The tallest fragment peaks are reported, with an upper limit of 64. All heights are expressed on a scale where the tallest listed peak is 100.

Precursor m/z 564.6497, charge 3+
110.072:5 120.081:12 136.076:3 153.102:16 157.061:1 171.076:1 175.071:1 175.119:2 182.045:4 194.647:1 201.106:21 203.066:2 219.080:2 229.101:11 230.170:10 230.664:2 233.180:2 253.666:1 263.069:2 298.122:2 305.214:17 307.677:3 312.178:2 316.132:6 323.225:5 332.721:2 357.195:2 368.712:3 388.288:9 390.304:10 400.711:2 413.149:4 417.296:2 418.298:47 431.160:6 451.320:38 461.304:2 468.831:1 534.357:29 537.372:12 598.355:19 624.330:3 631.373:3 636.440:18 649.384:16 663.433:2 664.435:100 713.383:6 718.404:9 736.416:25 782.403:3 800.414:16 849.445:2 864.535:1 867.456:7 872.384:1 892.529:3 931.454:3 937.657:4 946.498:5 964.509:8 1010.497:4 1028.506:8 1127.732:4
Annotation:
  120.081 immonium F
  175.071 int(SD-CO)
  201.106 int(PM-CO)
  203.066 int(SD)
  219.080 int(MS)
  229.101 int(PM)
  263.069 int(DM[+15.9949])
  298.122 int(PMS-H2O)
  305.214 intact tag
  316.132 int(PMS)
  357.195 y3²⁺
  368.712 y4-CH4SO²⁺
  390.304 a1
  400.711 y4²⁺
  418.298 b1
  431.160 int(PMSD)
  451.320 y1
  534.357 y2-CH4SO
  537.372 a2
  598.355 y2
  636.440 a3
  649.384 y3-CH4SO
  664.435 b3
  713.383 y3
  736.416 y4-CH4SO
  782.403 y4-H2O
  800.414 y4
  864.535 a5
  867.456 y5-CH4SO
  892.529 b5
  931.454 y5
  964.509 y6-CH4SO
  1010.497 y6-H2O
  1028.506 y6
Possible identities:
- [+304.2071]-LFVPMSDM[+15.9949]K[+304.2071] - 99%
Modifications: a TMTpro tag on the N-terminus, oxidation on M8 and a TMTpro tag on K9 | Formula: C64[13C]14H128N12[15N]4O20S2 | Theoretical neutral mass: 1690.9283 Da | Mass error: -0.6 ppm | Explained intensity: 81% | Cleavages seen: 7 of 8 | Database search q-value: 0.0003 | Observed mass: 1690.927 Da | Order not shown by the fragments: F2-V3

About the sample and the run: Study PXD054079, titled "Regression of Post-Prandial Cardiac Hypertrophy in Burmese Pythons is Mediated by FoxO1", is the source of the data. The sample originates from Python bivittatus. Sample conditions: material: heart ventricle tissue; mixed: pooled feeding timepoints (TMT multiplex). Proteolysis: trypsin. Instrument of acquisition: Q Exactive HF-X. The peak lists were processed by MaxQuant, which moves fragments of known charge to their 1+ m/z.